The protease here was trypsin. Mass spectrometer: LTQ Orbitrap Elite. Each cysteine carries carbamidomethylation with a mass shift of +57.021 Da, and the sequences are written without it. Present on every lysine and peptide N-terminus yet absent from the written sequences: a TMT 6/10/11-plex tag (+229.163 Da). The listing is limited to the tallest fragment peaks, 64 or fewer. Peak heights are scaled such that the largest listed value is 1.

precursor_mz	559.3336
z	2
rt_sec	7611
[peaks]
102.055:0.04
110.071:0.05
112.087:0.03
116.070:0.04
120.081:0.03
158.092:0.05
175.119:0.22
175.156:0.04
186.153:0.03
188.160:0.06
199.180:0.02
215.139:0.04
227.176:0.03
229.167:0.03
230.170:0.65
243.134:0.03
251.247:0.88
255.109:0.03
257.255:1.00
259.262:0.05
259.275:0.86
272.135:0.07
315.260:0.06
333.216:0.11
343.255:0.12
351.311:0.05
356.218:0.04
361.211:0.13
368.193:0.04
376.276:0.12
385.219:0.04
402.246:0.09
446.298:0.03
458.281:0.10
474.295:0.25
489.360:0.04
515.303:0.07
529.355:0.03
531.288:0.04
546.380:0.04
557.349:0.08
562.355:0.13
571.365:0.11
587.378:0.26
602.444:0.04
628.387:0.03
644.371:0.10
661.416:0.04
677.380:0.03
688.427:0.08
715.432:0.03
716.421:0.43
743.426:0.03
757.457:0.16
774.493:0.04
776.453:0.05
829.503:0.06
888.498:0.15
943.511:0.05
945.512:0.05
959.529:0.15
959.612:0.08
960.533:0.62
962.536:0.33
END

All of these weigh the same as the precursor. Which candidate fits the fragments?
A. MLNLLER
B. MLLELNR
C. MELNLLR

B, i.e. MLLELNR. Matched b and y ions stand at 5 for A, 10 for B and 3 for C.

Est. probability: 0.99
Peak assignments:
230.170 → cleaved tag
716.421 → b_4
587.378 → b_3
474.295 → b_2
175.119 → y_1
757.457 → y_6
361.211 → b_1
333.216 → a_1
644.371 → y_5
402.246 → y_3
688.427 → a_4
272.135 → y_2-17
829.503 → b_5
158.092 → y_1-17
356.218 → LLE internal
385.219 → y_3-17
102.055 → imm E
531.288 → y_4
446.298 → a_2
112.087 → imm R-17